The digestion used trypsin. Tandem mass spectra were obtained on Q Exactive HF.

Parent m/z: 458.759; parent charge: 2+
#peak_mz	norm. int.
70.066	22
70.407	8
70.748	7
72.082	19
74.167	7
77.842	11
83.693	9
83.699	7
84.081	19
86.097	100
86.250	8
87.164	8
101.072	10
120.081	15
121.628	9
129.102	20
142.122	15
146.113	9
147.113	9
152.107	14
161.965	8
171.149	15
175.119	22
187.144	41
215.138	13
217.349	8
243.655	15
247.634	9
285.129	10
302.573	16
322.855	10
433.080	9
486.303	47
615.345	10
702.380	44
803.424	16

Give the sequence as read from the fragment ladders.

Precursor m/z 458.759 at 2+ works out to 915.503 Da neutral mass.

y ions read from the C-terminal end; the starting point is water plus a proton (19.018):
y1 175.119: +156.101 = R
y 486.303: +311.184 = a stretch of undetermined residues
y 615.345: +129.042 = E
y 702.380: +87.035 = S
y 803.424: +101.044 = T
Remainder from the last y ion to MH+: 113.09 = L/I

Result: LTSE[311.184 Da]R, incomplete where a mass is shown. Leu and Ile weigh the same, so both are written L.

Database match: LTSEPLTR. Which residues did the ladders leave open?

- PLT: calculated 311.185, observed 311.184
Peptide mass: 915.503 Da (calculated).

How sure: firm
Explained peaks: 175.119 is y1, 486.303 is y4, 243.655 is y4²⁺, 615.345 is y5, 702.380 is y6, 803.424 is y7, 215.138 is b2, 187.144 is a2, 70.066 is imm(P), 86.097 is imm(L/I)